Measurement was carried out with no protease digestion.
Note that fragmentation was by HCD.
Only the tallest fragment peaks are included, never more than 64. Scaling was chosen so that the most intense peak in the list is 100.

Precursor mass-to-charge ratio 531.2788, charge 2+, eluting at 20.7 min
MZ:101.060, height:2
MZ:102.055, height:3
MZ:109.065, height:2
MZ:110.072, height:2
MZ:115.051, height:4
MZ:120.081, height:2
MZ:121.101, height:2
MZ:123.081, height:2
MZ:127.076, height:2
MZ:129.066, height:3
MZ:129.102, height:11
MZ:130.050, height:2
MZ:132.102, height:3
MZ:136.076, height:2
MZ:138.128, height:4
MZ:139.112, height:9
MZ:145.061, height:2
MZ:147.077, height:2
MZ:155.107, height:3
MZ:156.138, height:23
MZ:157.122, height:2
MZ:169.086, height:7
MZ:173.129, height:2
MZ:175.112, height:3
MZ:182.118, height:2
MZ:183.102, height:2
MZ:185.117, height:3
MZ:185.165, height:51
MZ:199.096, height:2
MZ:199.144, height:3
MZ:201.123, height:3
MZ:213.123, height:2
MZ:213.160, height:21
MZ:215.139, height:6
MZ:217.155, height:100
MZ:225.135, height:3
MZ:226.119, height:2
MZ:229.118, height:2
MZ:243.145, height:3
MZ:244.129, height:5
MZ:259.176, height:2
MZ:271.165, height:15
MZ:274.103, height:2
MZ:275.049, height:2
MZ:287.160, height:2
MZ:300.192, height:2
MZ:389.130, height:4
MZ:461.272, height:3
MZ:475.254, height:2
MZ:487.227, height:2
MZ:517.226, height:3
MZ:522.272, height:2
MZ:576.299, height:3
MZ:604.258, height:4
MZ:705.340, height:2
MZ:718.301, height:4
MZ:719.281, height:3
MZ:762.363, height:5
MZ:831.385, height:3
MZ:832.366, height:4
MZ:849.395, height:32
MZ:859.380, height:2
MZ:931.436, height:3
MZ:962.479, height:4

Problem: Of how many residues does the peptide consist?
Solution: Number of residues: 10.

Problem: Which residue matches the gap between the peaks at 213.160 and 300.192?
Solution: The separation is 87.032, consistent with serine (S) at residue mass 87.032.

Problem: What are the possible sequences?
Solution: VLSGEDKSNI (99%)

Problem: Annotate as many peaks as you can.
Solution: 102.055 -> immonium E, 132.102 -> y1, 185.165 -> a2, 213.160 -> b2, 229.118 -> y2-NH3, 274.103 -> internal-SGE, 300.192 -> b3, 389.130 -> internal-SGED, 461.272 -> y4, 522.272 -> precursor-H2O++, 576.299 -> y5, 705.340 -> y6, 762.363 -> y7, 831.385 -> y8-H2O, 832.366 -> y8-NH3, 849.395 -> y8, 962.479 -> y9

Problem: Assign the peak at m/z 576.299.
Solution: For m/z 576.299, the assignment is y5: the last 5 residues (DKSNI), charge 1+.

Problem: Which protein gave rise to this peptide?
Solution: Hemoglobin subunit alpha (Hba, P01942), residues 2 to 11 (not unique: other genes encoding it, 6).

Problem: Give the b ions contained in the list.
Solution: b2 and b3.